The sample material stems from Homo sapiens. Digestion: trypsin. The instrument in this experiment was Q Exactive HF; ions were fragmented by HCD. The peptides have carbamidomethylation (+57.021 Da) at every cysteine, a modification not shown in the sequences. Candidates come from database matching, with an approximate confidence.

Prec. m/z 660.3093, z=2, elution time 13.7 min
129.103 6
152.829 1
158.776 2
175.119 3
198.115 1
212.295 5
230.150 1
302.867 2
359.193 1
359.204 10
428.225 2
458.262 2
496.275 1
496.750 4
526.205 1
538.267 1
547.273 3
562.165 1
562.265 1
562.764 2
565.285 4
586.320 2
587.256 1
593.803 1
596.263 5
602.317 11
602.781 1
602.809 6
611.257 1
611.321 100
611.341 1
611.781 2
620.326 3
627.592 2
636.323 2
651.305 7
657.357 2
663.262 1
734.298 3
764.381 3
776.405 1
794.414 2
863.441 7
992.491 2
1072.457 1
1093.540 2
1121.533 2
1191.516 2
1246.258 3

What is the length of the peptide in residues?
It has 11 residues.

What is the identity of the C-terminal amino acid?
Arginine, i.e. R.

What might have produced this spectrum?
KTEVQAHS[+79.9663]PSR [0.99]

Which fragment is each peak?
175.119 = y1, 359.204 = y3, 526.205 = y4, 663.262 = y5, 734.298 = y6, 1191.516 = y10, 596.263 = y10++, 230.150 = b2, 359.193 = b3, 458.262 = b4, 586.320 = b5, 657.357 = b6, 794.414 = b7, 428.225 = y4-H3PO4, 565.285 = y5-H3PO4, 636.323 = y6-H3PO4, 764.381 = y7-H3PO4, 992.491 = y9-H3PO4, 1072.457 = y9-H2O, 496.750 = y9-H3PO4++, 1093.540 = y10-H3PO4, 547.273 = y10-H3PO4++, 587.256 = y10-H2O++, 776.405 = b7-H2O, 863.441 = b8-H3PO4, 611.321 = precursor-H3PO4++, 651.305 = precursor-H2O++

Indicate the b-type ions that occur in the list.
b2, b3, b4, b5, b6 and b7.

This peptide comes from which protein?
Microtubule-associated protein 2 (MAP2, P11137), residues 1473 to 1483.